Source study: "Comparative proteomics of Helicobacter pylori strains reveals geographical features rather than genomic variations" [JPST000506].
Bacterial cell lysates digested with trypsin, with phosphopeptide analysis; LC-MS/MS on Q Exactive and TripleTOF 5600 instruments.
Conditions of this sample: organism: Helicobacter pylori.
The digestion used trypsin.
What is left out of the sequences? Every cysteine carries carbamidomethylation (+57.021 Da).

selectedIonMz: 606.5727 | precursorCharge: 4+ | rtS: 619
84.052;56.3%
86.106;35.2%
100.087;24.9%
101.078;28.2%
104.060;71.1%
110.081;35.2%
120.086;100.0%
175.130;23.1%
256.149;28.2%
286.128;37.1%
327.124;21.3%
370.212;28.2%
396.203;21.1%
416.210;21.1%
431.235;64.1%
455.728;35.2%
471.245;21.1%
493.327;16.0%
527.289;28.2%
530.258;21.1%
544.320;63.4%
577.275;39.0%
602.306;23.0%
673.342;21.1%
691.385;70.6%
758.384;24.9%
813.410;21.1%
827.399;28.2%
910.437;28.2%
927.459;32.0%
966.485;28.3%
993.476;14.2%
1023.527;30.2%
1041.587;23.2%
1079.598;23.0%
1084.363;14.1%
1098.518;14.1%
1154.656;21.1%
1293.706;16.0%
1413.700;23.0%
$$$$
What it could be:
1. ATMPDNLHLHTLLFQFLQQR - 90%
Modified residues: none
Formula: C110H171N31O29S
Theoretical neutral mass: 2422.2580 Da
Precursor error: +1.5 ppm
Matched intensity: 24%
Bonds covered: 6 of 19
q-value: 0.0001
Observed mass: 2422.262 Da
Stretches of unproven order: A1-L9, T11-L12, L13-Q15, Q18-R20
Marked peaks: {"y5": 691.385, "y3": 431.235, "y4": 544.320, "y4-NH3": 527.289, "p-NH3⁴⁺": 602.306, "y8": 1079.598, "y10": 1293.706, "b9": 993.476}